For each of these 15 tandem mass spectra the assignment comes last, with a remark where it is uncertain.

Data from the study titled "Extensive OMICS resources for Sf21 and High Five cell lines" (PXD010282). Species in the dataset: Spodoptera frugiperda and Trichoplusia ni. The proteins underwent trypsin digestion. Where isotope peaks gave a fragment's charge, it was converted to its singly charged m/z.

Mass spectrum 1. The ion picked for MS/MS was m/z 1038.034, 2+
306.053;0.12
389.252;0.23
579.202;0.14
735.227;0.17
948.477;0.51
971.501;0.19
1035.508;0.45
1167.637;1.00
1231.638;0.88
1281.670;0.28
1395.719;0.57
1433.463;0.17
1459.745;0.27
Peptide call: LFGQAVNNPVSPM(ox)VTDTIR
Estimated confidence: 90%
Other candidates: -
Bonds covered: 5 of 18
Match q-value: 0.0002
Peak labels: 389.252 y(3), 948.477 y(8), 1035.508 y(9), 1167.637 y(11)-CH4SO, 1231.638 y(11), 1395.719 y(13)-CH4SO, 1459.745 y(13)

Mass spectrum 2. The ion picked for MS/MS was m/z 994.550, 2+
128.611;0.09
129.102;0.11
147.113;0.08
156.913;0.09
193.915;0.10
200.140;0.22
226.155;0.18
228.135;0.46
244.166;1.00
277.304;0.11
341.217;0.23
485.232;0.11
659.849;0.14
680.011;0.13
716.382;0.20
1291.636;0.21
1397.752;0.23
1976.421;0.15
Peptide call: NLIIHNNGSIQNIEAIPK
Estimated confidence: 90%
Other candidates: -
Bonds covered: 7 of 17
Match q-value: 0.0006
Peak labels: 129.102 y(1)-H2O, 147.113 y(1), 200.140 a(2), 226.155 y(2)-H2O, 228.135 b(2), 244.166 y(2), 341.217 b(3), 485.232 internal QNIE, 659.849 b(12)²⁺, 716.382 b(13)²⁺, 1397.752 y(13)

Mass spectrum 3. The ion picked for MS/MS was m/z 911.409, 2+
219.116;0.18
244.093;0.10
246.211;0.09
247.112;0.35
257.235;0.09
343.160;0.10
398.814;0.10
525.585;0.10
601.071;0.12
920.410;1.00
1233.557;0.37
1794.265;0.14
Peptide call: M(ox)VNEVANQPSC(cam)DNSIK
Estimated confidence: 60%
Other candidates: -
Peak labels: 219.116 a(2), 244.093 internal NE, 247.112 b(2), 343.160 internal VNE, 920.410 y(8), 1233.557 y(11)

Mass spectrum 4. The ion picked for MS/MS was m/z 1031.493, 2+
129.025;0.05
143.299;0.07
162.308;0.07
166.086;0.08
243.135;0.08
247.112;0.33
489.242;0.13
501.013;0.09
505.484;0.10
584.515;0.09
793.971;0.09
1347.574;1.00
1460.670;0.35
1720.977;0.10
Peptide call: VM(ox)IELLGTYTDENASYAR
Estimated confidence: 60%
Other candidates: -
Peak labels: 243.135 internal IE, 247.112 b(2), 489.242 b(4), 1347.574 y(12), 1460.670 y(13)

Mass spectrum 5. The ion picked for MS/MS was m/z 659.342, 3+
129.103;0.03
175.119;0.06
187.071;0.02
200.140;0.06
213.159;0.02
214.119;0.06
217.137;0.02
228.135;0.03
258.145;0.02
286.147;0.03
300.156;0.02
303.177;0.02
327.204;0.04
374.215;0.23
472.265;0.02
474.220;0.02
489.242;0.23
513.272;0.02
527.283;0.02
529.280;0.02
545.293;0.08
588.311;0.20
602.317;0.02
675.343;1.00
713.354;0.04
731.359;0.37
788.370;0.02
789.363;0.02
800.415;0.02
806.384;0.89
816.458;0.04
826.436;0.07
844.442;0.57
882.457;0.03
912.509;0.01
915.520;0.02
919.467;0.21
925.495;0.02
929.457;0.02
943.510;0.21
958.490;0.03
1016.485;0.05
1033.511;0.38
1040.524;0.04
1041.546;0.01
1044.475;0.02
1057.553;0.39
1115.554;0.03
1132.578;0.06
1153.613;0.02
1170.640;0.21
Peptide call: KESTVGEIVNLMSVDAQR
Estimated confidence: 99%
Other candidates: -
Bonds covered: 14 of 17
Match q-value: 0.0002
Peak labels: 175.119 y(1), 187.071 internal GE, 200.140 internal NL-CO, 213.159 internal IV, 214.119 internal VN, 228.135 internal NL, 258.145 b(2), 300.156 internal GEI, 303.177 y(2), 327.204 internal IVN, 374.215 y(3), 489.242 y(4), 527.283 b(5)-H2O, 529.280 b(10)²⁺, 545.293 b(5), 588.311 y(5), 602.317 b(6), 675.343 y(6), 713.354 b(7)-H2O, 731.359 b(7), 788.370 y(7)-H2O, 789.363 y(7)-NH3, 806.384 y(7), 826.436 b(8)-H2O, 844.442 b(8), 915.520 a(9), 919.467 y(8), 925.495 b(9)-H2O, 943.510 b(9), 1016.485 y(9)-NH3, 1033.511 y(9), 1040.524 b(10)-NH3, 1057.553 b(10), 1115.554 y(10)-NH3, 1132.578 y(10), 1153.613 b(11)-NH3, 1170.640 b(11)

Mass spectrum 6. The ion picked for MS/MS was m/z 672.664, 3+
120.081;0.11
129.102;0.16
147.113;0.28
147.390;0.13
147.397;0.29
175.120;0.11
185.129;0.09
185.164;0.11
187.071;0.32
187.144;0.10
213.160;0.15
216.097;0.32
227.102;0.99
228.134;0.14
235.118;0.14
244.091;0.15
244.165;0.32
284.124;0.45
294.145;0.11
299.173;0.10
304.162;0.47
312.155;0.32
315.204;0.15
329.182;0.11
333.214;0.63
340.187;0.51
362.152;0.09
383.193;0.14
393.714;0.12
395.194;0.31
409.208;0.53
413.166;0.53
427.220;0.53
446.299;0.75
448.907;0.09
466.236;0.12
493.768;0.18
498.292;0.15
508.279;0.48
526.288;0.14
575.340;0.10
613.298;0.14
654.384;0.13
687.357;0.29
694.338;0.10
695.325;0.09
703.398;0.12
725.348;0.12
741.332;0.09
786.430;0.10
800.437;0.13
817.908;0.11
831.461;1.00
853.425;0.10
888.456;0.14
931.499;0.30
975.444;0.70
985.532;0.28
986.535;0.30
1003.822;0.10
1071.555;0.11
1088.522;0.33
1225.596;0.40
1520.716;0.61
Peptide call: (pyro)-QSLAIASHHLGEIEQDER
Estimated confidence: 99%
Other candidates: -
Bonds covered: 10 of 17
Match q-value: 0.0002
Peak labels: 175.120 y(1), 294.145 b(3)-H2O, 304.162 y(2), 312.155 b(3), 383.193 b(4), 395.194 y(6)²⁺, 613.298 y(10)²⁺, 725.348 y(12)²⁺, 975.444 y(8), 1088.522 y(9), 1225.596 y(10), 1520.716 y(13)

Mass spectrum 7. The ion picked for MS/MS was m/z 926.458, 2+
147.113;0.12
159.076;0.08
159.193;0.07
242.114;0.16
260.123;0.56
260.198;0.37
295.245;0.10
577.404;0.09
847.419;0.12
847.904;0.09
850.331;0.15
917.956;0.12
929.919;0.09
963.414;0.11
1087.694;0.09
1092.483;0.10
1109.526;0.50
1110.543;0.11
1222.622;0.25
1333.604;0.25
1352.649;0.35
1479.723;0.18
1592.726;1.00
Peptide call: SATLQELGYRDENDLK
Estimated confidence: 90%
Other candidates: -
Bonds covered: 7 of 15
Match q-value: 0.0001
Peak labels: 147.113 y(1), 159.076 b(2), 242.114 b(3)-H2O, 260.123 b(3), 260.198 y(2), 847.419 y(14)²⁺, 917.956 precursor-NH3²⁺, 1092.483 y(9)-NH3, 1109.526 y(9), 1222.622 y(10), 1479.723 y(12), 1592.726 b(14)

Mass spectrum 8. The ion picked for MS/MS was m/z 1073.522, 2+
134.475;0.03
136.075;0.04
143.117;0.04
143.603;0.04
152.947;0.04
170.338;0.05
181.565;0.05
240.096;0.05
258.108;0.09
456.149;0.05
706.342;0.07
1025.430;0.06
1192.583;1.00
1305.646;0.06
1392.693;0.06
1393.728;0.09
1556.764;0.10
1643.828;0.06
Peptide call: AVEQYYSLPLEFTSGGDAAK
Estimated confidence: 60%
Other candidates: -
Peak labels: 136.075 immonium Y, 143.117 a(2), 240.096 internal EQ-H2O, 258.108 internal EQ, 706.342 y(8), 1192.583 y(12), 1305.646 y(13), 1392.693 y(14)

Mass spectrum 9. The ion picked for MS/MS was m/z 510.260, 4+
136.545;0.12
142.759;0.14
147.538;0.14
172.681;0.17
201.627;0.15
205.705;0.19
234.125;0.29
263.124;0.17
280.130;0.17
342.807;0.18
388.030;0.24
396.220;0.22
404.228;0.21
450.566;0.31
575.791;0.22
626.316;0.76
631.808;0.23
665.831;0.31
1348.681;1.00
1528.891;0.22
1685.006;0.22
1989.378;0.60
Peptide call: NFLDTVPTDIMHLHTQR
Estimated confidence: 90%
Other candidates: -
Bonds covered: 5 of 16
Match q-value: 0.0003
Peak labels: 234.125 a(2), 396.220 y(6)²⁺, 404.228 y(3), 575.791 y(9)²⁺, 626.316 y(10)²⁺, 665.831 y(11)-H2O²⁺, 1348.681 y(11)

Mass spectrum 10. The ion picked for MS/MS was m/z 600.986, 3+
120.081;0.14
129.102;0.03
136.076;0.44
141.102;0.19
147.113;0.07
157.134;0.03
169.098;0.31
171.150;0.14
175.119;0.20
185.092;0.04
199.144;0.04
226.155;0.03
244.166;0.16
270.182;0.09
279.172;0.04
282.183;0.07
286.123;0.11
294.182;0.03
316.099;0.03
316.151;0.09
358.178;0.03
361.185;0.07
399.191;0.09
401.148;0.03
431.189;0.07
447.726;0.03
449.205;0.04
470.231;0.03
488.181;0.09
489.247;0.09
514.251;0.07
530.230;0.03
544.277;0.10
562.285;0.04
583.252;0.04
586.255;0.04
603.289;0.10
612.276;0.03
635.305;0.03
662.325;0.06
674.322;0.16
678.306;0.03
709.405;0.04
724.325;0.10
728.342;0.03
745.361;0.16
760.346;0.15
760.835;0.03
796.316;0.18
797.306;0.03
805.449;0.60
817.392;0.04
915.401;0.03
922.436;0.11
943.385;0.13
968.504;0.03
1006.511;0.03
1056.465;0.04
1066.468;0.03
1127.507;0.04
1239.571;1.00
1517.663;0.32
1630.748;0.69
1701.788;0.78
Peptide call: VVAVYTAEYPSYTIPK
Estimated confidence: 90%
Other candidates: -
Bonds covered: 6 of 15
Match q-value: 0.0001
Peak labels: 129.102 y(1)-H2O, 136.076 immonium Y, 147.113 y(1), 171.150 a(2), 199.144 b(2), 226.155 y(2)-H2O, 244.166 y(2), 270.182 b(3), 805.449 y(7), 968.504 y(8)

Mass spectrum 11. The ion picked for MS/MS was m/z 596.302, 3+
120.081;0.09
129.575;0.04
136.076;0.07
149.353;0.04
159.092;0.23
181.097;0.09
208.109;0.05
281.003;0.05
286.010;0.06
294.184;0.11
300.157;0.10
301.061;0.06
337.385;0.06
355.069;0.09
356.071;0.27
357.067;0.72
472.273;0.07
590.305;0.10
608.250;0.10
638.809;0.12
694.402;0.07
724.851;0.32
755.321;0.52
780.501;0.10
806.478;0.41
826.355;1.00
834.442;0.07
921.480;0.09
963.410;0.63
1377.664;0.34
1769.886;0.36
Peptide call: QPLATSLLHAFSEC(cam)GR
Estimated confidence: 90%
Other candidates: -
Bonds covered: 7 of 15
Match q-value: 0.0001
Peak labels: 120.081 immonium F, 208.109 b(2)-H2O, 472.273 b(9)-H2O²⁺, 590.305 precursor-H2O³⁺, 608.250 y(5), 638.809 y(11)²⁺, 724.851 y(13)²⁺, 755.321 y(6), 806.478 b(8)-H2O, 826.355 y(7), 963.410 y(8), 1377.664 y(12)

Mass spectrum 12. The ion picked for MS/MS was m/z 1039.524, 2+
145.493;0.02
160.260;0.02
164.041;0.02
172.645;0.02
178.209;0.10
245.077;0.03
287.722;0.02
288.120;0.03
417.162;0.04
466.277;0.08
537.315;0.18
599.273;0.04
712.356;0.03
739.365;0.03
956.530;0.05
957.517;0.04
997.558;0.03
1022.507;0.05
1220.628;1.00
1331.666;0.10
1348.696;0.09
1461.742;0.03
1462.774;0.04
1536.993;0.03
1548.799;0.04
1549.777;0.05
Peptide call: TADELSLQPGDLVSDAPPPR
Estimated confidence: 90%
Other candidates: -
Bonds covered: 8 of 19
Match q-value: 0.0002
Peak labels: 245.077 internal DE, 288.120 b(3), 417.162 b(4), 466.277 y(4), 537.315 y(5), 599.273 b(6)-H2O, 712.356 b(7)-H2O, 739.365 y(7), 1220.628 y(12), 1331.666 y(13)-NH3, 1348.696 y(13), 1548.799 y(15)

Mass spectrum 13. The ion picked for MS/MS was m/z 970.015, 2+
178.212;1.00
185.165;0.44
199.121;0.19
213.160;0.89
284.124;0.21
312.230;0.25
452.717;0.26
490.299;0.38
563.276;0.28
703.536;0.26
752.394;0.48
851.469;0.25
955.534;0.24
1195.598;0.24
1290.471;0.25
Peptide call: VLVATNFDEVVFDTNKK
Estimated confidence: 90%
Other candidates: -
Bonds covered: 5 of 16
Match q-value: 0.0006
Peak labels: 185.165 a(2), 213.160 b(2), 312.230 b(3), 490.299 y(4), 752.394 y(6), 851.469 y(7)

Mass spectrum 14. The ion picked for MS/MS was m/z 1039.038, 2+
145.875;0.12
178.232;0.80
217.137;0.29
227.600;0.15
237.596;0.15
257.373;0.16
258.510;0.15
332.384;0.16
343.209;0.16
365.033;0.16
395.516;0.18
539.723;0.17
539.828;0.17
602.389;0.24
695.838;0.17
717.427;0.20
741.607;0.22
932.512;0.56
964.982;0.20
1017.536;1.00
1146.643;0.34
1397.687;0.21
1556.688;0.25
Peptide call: VETDKAEASITQSEQVITK
Estimated confidence: 60%
Other candidates: MIQASNGEVTITNDGATILK via the M+1 peak (prob. 15%)
Peak labels, taking the likeliest candidate: 717.427 y(6), 932.512 y(8), 1146.643 y(10)

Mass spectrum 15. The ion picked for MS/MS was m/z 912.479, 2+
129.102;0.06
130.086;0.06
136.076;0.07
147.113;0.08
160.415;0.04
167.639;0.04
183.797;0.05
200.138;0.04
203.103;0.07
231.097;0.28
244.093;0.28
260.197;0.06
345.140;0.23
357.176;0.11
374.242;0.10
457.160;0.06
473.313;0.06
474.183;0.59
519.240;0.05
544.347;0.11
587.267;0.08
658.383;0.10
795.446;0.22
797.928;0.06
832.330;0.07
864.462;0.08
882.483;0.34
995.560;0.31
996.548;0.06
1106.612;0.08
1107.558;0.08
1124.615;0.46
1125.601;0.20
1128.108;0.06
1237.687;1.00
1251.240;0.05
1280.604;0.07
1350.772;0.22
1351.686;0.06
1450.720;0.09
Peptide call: TENEILELSHNAVNLK
Estimated confidence: 99%
Other candidates: -
Bonds covered: 14 of 15
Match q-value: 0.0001
Peak labels: 129.102 y(1)-H2O, 130.086 y(1)-NH3, 147.113 y(1), 203.103 a(2), 231.097 b(2), 244.093 internal EN, 260.197 y(2), 345.140 b(3), 357.176 internal NEI, 374.242 y(3), 457.160 b(4)-NH3, 473.313 y(4), 474.183 b(4), 544.347 y(5), 587.267 b(5), 658.383 y(6), 795.446 y(7), 864.462 y(8)-H2O, 882.483 y(8), 995.560 y(9), 1106.612 y(10)-H2O, 1124.615 y(10), 1237.687 y(11), 1280.604 b(11), 1350.772 y(12), 1450.720 b(13)